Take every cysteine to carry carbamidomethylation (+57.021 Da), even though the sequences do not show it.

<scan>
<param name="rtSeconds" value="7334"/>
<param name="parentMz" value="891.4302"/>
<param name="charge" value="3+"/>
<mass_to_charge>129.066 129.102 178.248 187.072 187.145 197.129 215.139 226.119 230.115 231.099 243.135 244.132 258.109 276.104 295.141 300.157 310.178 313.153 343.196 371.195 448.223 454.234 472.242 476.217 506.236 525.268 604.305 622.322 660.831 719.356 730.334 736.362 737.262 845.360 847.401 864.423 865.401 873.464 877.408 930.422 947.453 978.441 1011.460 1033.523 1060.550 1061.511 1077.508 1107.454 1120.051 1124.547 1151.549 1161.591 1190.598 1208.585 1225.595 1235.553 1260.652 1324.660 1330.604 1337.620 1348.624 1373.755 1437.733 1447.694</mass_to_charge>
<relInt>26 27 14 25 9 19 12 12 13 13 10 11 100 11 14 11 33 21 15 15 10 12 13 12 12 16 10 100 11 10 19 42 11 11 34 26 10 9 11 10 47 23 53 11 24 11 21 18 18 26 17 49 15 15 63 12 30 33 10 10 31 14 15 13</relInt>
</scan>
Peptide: AGELTEEDFDKIVTIM(ox)QNPSQYK (confident)
Mods: oxidation on M16; Monoisotopic mass: 2671.2687 Da; Share of listed intensity explained: 79%; Backbone bonds with an ion: 17 of 22; Protein: Small ribosomal subunit protein uS13 (rps-18, O18240); Neutral mass: 2671.269 Da
Labelled peaks: y2 = 310.178; y4 = 525.268; y5 = 622.322; y6 = 736.362; y7 = 864.423; y8 = 1011.460; y8 2+ = 506.236; y9 = 1124.547; y10 = 1225.595; y11 = 1324.660; y12 = 1437.733; y19 2+ = 1151.549; b2 = 129.066; b3 = 258.109; b4 = 371.195; b5 = 472.242; b7 = 730.334; b8 = 845.360; b10 = 1107.454; b11 = 1235.553; b12 = 1348.624; b13 = 1447.694; y1-H2O = 129.102; y5-H2O = 604.305; y7-NH3 = 847.401; y9-CH4SO = 1060.550; y10-CH4SO = 1161.591; y10-NH3 = 1208.585; y12-CH4SO = 1373.755; b5-H2O = 454.234; b12-H2O = 1330.604; a3 = 230.115; a4 = 343.196; GE internal = 187.072; LT-CO internal = 187.145; LT-H2O internal = 197.129; LT internal = 215.139; TE internal = 231.099; EL internal = 243.135; DK internal = 244.132; M(ox)Q internal = 276.104; PSQ-H2O internal = 295.141; GEL internal = 300.157; PSQ internal = 313.153; PSQY internal = 476.217

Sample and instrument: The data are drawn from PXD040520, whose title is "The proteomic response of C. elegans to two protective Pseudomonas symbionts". The biological material was derived from Caenorhabditis elegans. The sample: material: whole body; genotype: wild type; treatment: Pseudomonas lurida MYb11; time: 12 h post L4 (young adult); medium: peptone-free medium plates. Enzymatic digestion was performed using trypsin. The instrument in this experiment was Orbitrap Fusion Lumos; ions were fragmented by HCD.